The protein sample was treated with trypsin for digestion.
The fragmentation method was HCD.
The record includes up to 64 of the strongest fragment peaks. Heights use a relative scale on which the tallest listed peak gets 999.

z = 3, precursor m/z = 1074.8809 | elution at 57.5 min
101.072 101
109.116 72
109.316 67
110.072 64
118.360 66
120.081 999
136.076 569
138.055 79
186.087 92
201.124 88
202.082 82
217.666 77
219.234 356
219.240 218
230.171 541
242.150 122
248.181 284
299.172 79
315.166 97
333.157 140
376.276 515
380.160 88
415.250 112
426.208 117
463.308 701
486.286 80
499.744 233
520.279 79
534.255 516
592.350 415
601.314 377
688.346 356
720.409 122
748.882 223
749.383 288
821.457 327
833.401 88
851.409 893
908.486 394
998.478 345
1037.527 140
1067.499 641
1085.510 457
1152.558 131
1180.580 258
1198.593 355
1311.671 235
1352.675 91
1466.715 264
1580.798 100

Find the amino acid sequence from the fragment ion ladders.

For the precursor at m/z 1074.8809 in charge state 3+, the neutral mass is 3221.621 Da.

Beginning at water plus a proton (19.018), read the y ions from the C-terminus:
y1 376.276: +357.258 = K(+229.16)
y2 463.308: +87.032 = S
y3 592.350: +129.042 = E
y4 720.409: +128.059 = Q
y5 821.457: +101.048 = T
y6 908.486: +87.029 = S
y7 1037.527: +129.041 = E
y8 1152.558: +115.031 = D
y10 1352.675: +200.117 = a gap that may be L/I + S, or T + V (this step gives no order)
y11 1466.715: +114.040 = N
The last y ion falls 1755.91 short of MH+, which corresponds to a gap of unknown composition

b series | from N-terminus | start H+ (1.007):
b2 415.250: +414.243 = a gap that may be A + N, or G + Q, after taking off the terminal +229.16 (this step gives no order)
b3 486.286: +71.036 = A
b4 601.314: +115.028 = D
b5 688.346: +87.032 = S
b6 851.409: +163.063 = Y
b7 998.478: +147.069 = F
b8 1085.510: +87.032 = S
b9 1198.593: +113.083 = L/I
b10 1311.671: +113.078 = L/I

The complement of y 1466.715 lies 445.25 from b 1311.671: a gap of unknown composition

Reading, N- to C-terminus: <414.243>ADSYFSLL<445.25>N<200.117>DESTQESK(+229.16) (unresolved stretches are given as masses). Any L could be I.

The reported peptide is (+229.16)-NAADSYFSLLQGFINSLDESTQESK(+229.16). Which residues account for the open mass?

(+229.16)-NA accounts for the 414.243 gap (calc. 414.243).
QGFI accounts for the 445.25 gap (calc. 445.233).
SL accounts for the 200.117 gap (calc. 200.116).
The peptide's calculated mass is 3221.613 Da.

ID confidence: 99%
Fragment annotation:
  101.072 Imm-Q
  120.081 Imm-F
  136.076 Imm-Y
  186.087 int. QG
  201.124 int. SL
  202.082 int. NS
  230.171 whole tag
  242.150 int. LQ
  299.172 int. LQG
  315.166 int. INS
  333.157 int. QGF
  376.276 y(1)
  415.250 b(2)
  463.308 y(2)
  486.286 b(3)
  592.350 y(3)
  601.314 b(4)
  688.346 b(5)
  720.409 y(4)
  821.457 y(5)
  833.401 b(6)-H2O
  851.409 b(6)
  908.486 y(6)
  998.478 b(7)
  1037.527 y(7)
  1067.499 b(8)-H2O
  1085.510 b(8)
  1152.558 y(8)
  1180.580 b(9)-H2O
  1198.593 b(9)
  1311.671 b(10)
  1352.675 y(10)
  1466.715 y(11)